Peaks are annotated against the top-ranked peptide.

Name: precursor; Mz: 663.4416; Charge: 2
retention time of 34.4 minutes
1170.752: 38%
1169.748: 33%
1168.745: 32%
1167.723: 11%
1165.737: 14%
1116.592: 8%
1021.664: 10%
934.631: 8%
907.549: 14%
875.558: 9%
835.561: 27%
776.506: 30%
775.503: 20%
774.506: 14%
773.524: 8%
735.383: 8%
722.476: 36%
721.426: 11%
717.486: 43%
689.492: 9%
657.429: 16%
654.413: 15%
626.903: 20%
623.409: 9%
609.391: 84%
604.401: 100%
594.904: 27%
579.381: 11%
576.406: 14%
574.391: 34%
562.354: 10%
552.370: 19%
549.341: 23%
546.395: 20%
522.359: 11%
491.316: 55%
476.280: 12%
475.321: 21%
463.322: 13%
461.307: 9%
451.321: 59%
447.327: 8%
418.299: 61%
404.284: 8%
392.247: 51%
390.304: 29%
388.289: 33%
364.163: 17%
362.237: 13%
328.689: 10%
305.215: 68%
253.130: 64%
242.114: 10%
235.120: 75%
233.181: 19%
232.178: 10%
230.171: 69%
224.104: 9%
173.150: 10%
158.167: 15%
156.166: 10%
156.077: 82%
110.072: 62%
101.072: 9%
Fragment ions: 451.321 y1 +K(+304.21); 552.370 y2 +T; 609.391 y3 +G; 722.476 y4 +I; 835.561 y5 +L; 934.631 y6 +V; 392.247 b1 +(+304.21)-S; 491.316 b2 +V; 604.401 b3 +L; 717.486 b4 +I; 774.506 b5 +G; 875.558 b6 +T; 463.322 a2; 576.406 a3; 689.492 a4; 305.215 intact tag
Leading candidate: (+304.21)-SVLIGTK(+304.21) (0.50); alternatively (+304.21)-SVLLGTK(+304.21) (0.50)
I/L variants: identical fragment masses.
Measured neutral mass: 1324.869 Da

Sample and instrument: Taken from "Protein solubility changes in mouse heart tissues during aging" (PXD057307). The material is from Mus musculus. The proteins were cleaved with trypsin. Fragmentation: HCD; instrument: Q Exactive HF.